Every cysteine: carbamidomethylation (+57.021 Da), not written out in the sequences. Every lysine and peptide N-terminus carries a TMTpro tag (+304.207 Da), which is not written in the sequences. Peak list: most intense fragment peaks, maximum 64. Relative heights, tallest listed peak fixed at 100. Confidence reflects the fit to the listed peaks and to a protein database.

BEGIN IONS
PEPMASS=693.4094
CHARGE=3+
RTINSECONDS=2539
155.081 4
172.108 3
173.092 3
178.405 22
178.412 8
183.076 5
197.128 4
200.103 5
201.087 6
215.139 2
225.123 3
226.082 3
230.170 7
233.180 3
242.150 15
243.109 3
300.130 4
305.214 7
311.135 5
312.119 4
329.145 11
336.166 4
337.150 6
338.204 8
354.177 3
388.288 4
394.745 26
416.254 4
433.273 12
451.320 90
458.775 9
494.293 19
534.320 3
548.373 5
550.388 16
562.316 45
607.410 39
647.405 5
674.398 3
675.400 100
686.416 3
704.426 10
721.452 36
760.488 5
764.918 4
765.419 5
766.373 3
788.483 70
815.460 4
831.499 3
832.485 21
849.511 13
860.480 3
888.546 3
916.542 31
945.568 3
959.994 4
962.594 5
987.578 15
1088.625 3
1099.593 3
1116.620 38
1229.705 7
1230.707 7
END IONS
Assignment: QELIQAEIQNGVK
Confidence: 99%
Modified residues: only the fixed ones | Molecular formula: C79[13C]14H158N20[15N]4O28 | Monoisotopic mass: 2077.2028 Da | Precursor error: +1.7 ppm | Taxon: Homo sapiens | Precursor neutral mass: 2077.206 Da
Ion assignments: 172.108 [internal-QA-CO], 173.092 [internal-AE-CO], 183.076 [internal-AE-H2O], 200.103 [internal-QA], 201.087 [internal-AE], 242.150 [internal-IQ], 243.109 [internal-QN], 300.130 [internal-QNG], 305.214 [tag ion], 311.135 [internal-QAE-H2O], 329.145 [internal-QAE], 433.273 [b1], 451.320 [y1], 534.320 [a2], 550.388 [y2], 562.316 [b2], 607.410 [y3], 647.405 [a3], 675.400 [b3], 704.426 [y4-NH3], 721.452 [y4], 760.488 [a4], 788.483 [b4], 832.485 [y5-NH3], 849.511 [y5], 888.546 [a5], 916.542 [b5], 945.568 [y6-NH3], 962.594 [y6], 987.578 [b6], 1088.625 [a7], 1099.593 [b7-NH3], 1116.620 [b7], 1229.705 [b8], 1230.707 [b8 M+1]

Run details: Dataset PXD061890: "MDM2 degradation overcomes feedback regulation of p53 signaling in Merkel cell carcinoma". Sample from Homo sapiens. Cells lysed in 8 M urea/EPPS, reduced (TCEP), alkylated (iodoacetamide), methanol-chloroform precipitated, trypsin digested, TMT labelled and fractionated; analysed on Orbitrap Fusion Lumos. The peptides come from proteins digested with trypsin. The peptide ions were fragmented by HCD; the mass spectrometer was Orbitrap Fusion Lumos.